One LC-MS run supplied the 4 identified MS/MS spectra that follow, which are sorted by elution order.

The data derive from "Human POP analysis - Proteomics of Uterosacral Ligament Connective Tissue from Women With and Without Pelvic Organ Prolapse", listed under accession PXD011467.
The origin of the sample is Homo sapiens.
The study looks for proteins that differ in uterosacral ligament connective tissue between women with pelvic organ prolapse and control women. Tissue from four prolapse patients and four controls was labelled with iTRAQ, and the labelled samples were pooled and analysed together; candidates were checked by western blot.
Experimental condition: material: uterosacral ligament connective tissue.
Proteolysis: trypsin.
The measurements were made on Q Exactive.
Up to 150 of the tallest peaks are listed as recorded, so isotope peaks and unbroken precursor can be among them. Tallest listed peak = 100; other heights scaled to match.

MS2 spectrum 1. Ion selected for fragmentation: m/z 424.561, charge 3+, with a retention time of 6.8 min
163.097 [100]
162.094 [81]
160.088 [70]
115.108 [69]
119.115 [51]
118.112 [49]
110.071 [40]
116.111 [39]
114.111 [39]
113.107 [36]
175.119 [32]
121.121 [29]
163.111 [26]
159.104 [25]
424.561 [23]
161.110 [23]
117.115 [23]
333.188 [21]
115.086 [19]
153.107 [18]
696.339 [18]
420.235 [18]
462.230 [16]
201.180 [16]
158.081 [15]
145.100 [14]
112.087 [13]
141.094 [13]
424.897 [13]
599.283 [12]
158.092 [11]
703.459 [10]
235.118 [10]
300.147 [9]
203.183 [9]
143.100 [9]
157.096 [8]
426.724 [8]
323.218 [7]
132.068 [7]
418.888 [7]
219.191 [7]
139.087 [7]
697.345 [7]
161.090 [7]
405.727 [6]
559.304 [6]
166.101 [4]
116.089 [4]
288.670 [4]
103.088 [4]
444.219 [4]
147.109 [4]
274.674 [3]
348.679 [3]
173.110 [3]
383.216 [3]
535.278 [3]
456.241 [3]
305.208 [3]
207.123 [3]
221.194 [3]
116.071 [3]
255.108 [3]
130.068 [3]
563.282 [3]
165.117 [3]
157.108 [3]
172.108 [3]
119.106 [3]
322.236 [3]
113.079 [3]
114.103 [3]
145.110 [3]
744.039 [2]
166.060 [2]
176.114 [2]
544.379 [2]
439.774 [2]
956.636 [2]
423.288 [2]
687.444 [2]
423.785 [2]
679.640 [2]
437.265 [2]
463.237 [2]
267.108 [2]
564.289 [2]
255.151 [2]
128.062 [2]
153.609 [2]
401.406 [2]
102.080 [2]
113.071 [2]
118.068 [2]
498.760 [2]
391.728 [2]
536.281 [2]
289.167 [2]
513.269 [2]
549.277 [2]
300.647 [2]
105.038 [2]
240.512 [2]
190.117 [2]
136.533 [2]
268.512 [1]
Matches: {"[iTRAQ8plex]-DRPHEGTR": "firm"}
Calculated monoisotopic mass: 1270.6685 Da
Organism: Homo sapiens
Explained peaks: y1 at 175.119, y3 at 333.188, y4 at 462.230, y5 at 599.283, y5^2+ at 300.147, y6 at 696.339, y6^2+ at 348.679, y7^2+ at 426.724, b1 at 420.235, b2^2+ at 288.670, b4^2+ at 405.727, b6^2+ at 498.760, b7^2+ at 549.277, y1-H2O at 157.108, y1-NH3 at 158.092, y4-H2O at 444.219, b2-NH3 at 559.304, p-NH3^3+ at 418.888, p^3+ at 424.561, imm H at 110.071, imm R-NH3 at 112.087, reporter at 113.107, reporter at 114.103, reporter at 114.111, reporter at 115.108, reporter at 116.111, reporter at 117.115, reporter at 118.112, reporter at 119.106, reporter at 119.115, reporter at 121.121, y5^2+ isotope at 300.647, p^3+ isotope at 424.897, y4 isotope at 463.237, y6 isotope at 697.345

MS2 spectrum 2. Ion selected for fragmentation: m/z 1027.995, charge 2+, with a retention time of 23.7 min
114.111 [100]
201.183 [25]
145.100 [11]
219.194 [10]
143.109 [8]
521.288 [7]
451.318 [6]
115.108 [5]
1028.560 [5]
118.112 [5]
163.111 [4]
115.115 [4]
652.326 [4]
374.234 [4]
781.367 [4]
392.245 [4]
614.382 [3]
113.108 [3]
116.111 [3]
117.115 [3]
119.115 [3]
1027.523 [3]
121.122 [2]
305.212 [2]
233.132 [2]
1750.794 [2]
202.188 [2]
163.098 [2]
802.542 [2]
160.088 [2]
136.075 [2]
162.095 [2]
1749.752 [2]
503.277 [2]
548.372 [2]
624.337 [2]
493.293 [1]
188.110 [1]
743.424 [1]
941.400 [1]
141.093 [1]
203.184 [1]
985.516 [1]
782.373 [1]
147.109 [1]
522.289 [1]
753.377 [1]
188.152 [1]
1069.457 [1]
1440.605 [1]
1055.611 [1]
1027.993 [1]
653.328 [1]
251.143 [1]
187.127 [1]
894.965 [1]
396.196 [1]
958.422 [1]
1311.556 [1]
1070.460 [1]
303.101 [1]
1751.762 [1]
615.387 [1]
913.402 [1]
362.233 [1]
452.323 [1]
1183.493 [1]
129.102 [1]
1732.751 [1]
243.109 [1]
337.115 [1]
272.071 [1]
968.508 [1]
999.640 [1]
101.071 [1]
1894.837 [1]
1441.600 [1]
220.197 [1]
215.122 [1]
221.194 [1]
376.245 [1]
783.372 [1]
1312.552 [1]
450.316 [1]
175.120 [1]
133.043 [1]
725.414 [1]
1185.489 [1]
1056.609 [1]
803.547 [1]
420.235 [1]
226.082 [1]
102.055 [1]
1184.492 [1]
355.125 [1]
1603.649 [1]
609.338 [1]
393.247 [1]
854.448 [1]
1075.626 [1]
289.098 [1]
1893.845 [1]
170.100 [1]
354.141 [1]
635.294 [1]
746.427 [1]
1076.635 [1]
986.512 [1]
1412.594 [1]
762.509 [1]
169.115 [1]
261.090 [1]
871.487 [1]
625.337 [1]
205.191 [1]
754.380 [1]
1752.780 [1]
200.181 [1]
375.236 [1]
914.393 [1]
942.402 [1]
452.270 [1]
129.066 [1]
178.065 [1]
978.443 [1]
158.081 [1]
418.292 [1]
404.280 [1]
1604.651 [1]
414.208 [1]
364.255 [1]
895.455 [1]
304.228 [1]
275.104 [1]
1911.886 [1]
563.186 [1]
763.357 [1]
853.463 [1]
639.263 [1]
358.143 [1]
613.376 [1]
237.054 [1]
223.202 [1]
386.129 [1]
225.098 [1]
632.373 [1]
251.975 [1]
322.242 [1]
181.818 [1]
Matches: {"[iTRAQ8plex]-SEMEC[Carbamidomethyl]QNQEYK[iTRAQ8plex] via the M+1 peak": "firm"}
Calculated monoisotopic mass: 2052.9706 Da
Organism: Homo sapiens
Explained peaks: y1 at 451.318, y2 at 614.382, y3 at 743.424, y4 at 871.487, y5 at 985.516, b1 at 392.245, b2 at 521.288, b3 at 652.326, b4 at 781.367, b5 at 941.400, b6 at 1069.457, b7 at 1183.493, b8 at 1311.556, b9 at 1440.605, b10 at 1603.649, y3-H2O at 725.414, y4-H2O at 853.463, y4-NH3 at 854.448, y5-NH3 at 968.508, b2-H2O at 503.277, b4-H2O at 763.357, a1 at 364.255, a2 at 493.293, a3 at 624.337, a4 at 753.377, a5 at 913.402, imm Q at 101.071, imm E at 102.055, imm C(cam) at 133.043, imm Y at 136.075, cleaved tag at 305.212, reporter at 113.108, reporter at 114.111, reporter at 115.108, reporter at 115.115, reporter at 116.111, reporter at 117.115, reporter at 118.112, reporter at 119.115, reporter at 121.122, b1 isotope at 393.247, y1 isotope at 452.323, b2 isotope at 522.289, y2 isotope at 615.387, a3 isotope at 625.337, b3 isotope at 653.328, a4 isotope at 754.380, b4 isotope at 782.373, b4 2nd isotope at 783.372, b5 isotope at 942.402, y5 isotope at 986.512, b6 isotope at 1070.460, b7 isotope at 1184.492, b7 2nd isotope at 1185.489, b8 isotope at 1312.552, b9 isotope at 1441.600, b10 isotope at 1604.651

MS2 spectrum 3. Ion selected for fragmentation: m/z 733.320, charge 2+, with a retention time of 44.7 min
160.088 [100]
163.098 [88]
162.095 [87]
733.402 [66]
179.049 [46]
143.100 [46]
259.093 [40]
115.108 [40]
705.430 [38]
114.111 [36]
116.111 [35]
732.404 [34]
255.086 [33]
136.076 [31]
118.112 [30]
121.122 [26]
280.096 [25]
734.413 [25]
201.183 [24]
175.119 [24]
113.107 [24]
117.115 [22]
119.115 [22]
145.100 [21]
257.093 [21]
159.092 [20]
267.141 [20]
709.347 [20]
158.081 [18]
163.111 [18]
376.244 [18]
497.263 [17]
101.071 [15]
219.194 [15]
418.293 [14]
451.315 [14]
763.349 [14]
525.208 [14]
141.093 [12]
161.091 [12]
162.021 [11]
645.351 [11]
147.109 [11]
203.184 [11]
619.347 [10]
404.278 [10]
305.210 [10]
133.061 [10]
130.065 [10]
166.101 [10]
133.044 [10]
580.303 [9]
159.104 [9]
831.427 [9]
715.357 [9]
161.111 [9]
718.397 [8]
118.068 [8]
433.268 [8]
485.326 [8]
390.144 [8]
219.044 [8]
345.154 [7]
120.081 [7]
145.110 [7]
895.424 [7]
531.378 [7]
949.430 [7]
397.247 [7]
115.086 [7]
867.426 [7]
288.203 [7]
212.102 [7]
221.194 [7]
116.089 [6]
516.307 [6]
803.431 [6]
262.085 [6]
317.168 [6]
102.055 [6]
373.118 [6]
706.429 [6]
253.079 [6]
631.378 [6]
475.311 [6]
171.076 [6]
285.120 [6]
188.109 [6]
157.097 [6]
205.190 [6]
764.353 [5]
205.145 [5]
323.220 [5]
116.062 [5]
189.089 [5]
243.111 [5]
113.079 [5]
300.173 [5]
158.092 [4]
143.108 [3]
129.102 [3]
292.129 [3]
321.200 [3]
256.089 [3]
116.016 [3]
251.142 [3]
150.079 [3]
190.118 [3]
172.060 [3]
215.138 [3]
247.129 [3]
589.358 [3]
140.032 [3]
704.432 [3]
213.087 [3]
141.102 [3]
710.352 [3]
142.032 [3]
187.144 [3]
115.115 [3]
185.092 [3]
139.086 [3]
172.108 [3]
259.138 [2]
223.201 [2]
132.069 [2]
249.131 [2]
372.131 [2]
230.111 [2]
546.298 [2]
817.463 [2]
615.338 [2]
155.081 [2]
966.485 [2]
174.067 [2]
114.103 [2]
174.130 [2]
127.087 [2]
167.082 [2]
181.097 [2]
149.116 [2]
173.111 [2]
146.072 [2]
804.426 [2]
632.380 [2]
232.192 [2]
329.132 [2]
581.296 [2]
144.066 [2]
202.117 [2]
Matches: {"[iTRAQ8plex]-AGM[Oxidation]EWYQTC[Carbamidomethyl]": "good"}
Calculated monoisotopic mass: 1464.6320 Da
Organism: Homo sapiens
Explained peaks: y1 at 179.049, y2 at 280.096, b1 at 376.244, b2 at 433.268, b3 at 580.303, b4 at 709.347, b5 at 895.424, y2-H2O at 262.085, y3-H2O at 390.144, b3-CH4SO at 516.307, b4-CH4SO at 645.351, b5-CH4SO at 831.427, a5 at 867.426, imm Q at 101.071, imm E at 102.055, imm C(cam) at 133.044, imm Y at 136.076, imm W at 159.092, cleaved tag at 305.210, reporter at 113.107, reporter at 114.103, reporter at 114.111, reporter at 115.108, reporter at 115.115, reporter at 116.111, reporter at 117.115, reporter at 118.112, reporter at 119.115, reporter at 121.122, b4 isotope at 710.352

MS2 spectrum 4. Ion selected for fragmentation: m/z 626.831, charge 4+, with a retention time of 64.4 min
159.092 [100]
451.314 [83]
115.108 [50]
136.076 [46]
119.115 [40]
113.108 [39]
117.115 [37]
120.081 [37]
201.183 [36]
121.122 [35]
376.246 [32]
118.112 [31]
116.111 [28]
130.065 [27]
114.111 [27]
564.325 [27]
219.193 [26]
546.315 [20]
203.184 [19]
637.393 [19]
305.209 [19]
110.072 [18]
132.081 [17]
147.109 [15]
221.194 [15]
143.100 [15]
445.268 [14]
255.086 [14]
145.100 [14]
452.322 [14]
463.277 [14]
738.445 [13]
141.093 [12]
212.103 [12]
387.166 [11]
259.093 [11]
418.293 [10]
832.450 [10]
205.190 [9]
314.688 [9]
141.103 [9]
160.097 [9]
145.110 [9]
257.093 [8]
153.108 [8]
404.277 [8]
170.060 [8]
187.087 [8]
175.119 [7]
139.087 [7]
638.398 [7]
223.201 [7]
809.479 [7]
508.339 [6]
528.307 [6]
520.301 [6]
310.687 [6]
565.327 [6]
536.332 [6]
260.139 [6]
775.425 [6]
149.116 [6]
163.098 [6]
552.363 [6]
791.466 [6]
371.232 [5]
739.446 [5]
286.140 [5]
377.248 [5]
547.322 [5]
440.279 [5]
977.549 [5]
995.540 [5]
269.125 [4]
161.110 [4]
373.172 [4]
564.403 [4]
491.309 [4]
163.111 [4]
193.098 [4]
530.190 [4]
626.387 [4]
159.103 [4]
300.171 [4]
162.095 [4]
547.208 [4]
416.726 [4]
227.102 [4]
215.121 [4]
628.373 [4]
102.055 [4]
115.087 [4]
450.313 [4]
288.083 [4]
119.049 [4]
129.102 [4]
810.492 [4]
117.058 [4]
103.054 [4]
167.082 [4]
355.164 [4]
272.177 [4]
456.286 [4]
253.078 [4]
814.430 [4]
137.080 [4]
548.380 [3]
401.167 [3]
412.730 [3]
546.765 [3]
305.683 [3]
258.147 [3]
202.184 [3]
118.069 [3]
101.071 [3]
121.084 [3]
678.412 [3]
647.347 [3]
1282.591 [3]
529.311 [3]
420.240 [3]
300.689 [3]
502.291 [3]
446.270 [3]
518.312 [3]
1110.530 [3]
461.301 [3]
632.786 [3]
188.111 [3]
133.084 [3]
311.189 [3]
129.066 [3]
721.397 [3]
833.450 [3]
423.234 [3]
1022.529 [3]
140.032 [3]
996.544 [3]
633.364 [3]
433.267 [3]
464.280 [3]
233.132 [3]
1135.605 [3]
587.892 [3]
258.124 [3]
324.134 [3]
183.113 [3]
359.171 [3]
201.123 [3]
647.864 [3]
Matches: {"[iTRAQ8plex]-ASTPNGYDN[Deamidated]GIIWATWK[iTRAQ8plex] via the M+1 peak": "good"}
Calculated monoisotopic mass: 2502.3004 Da
Organism: Homo sapiens
Explained peaks: y1 at 451.314, y2 at 637.393, y3 at 738.445, y4 at 809.479, y5 at 995.540, b1 at 376.246, b2 at 463.277, b3 at 564.325, b5 at 775.425, b6 at 832.450, b8 at 1110.530, b10 at 1282.591, y2-NH3^2+ at 310.687, y4-H2O at 791.466, y5-H2O at 977.549, b2-H2O at 445.268, b3-H2O at 546.315, b6-H2O at 814.430, a3 at 536.332, internal-PN at 212.103, internal-WA at 258.124, internal-PNG at 269.125, internal-IW-CO at 272.177, internal-STP at 286.140, internal-DN[Deamidated]G at 288.083, internal-IW at 300.171, internal-WAT at 359.171, internal-DN[Deamidated]GI at 401.167, internal-PNGYD at 547.208, imm Y at 136.076, imm W at 159.092, cleaved tag at 305.209, reporter at 113.108, reporter at 114.111, reporter at 115.108, reporter at 116.111, reporter at 117.115, reporter at 118.112, reporter at 119.115, reporter at 121.122, imm Y isotope at 137.080, imm W isotope at 160.097, y2-NH3^2+ isotope at 311.189, b1 isotope at 377.248, b2-H2O isotope at 446.270, y1 isotope at 452.322, b2 isotope at 464.280, b3-H2O isotope at 547.322, b3 isotope at 565.327, y2 isotope at 638.398, y3 isotope at 739.446, b6 isotope at 833.450, y5 isotope at 996.544